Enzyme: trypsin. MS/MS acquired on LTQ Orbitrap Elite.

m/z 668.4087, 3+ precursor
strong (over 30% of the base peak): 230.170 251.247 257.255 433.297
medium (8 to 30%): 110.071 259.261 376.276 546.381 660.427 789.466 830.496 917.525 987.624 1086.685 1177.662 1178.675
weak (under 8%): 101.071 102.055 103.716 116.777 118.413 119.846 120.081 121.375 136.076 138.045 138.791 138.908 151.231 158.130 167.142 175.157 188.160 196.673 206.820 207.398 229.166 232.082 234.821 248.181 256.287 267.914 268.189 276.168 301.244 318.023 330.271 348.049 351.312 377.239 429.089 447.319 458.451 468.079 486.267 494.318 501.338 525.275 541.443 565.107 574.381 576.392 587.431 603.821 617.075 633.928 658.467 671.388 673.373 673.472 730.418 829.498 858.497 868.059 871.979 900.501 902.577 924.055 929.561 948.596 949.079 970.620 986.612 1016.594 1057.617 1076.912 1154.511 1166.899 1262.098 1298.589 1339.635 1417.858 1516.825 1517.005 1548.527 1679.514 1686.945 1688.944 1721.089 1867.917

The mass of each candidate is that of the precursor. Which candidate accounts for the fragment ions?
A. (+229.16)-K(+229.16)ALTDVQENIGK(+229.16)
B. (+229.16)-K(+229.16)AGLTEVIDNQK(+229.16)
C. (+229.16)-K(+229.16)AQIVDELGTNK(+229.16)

(+229.16)-K(+229.16)ALTDVQENIGK(+229.16), choice A. Matching b and y ions: 13 for A, 4 for B and 4 for C.

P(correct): 99%
Fragment ions:
mz,ion
101.07,immonium Q
102.06,immonium E
230.17,intact tag
376.28,y1
433.30,y2
494.32,b5^2
546.38,y3
587.43,b1
658.47,b2
660.43,y4
673.37,y10^2
789.47,y5
900.50,y6-17
917.53,y6
987.62,b5
1016.59,y7
1086.69,b6